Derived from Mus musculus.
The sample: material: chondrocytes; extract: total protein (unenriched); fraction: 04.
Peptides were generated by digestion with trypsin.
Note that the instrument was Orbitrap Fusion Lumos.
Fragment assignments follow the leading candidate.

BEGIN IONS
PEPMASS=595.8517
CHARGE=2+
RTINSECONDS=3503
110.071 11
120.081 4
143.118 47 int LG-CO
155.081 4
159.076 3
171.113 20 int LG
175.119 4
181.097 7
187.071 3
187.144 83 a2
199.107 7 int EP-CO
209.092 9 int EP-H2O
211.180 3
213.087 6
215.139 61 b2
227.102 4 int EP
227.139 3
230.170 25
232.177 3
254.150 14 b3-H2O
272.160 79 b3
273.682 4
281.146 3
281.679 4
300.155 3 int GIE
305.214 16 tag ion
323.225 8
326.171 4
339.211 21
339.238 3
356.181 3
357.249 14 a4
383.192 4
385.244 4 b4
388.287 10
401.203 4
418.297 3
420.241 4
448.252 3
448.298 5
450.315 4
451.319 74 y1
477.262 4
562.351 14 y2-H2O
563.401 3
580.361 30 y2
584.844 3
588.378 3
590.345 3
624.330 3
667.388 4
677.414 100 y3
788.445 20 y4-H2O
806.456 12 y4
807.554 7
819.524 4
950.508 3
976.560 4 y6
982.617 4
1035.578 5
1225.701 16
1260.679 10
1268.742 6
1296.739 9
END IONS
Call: TLGIEPEK(tmtpro) [high]
Modified residues: a TMTpro tag on K8 | Elemental formula: C47[13C]7H92N10[15N]2O17 | Mass error: +0.8 ppm | Cleavages seen: 6 of 7 | Source protein: THUMP domain-containing protein 1 (Thumpd1, Q99J36) | Organism: Mus musculus | Order not fixed by the main ion series: T1-L2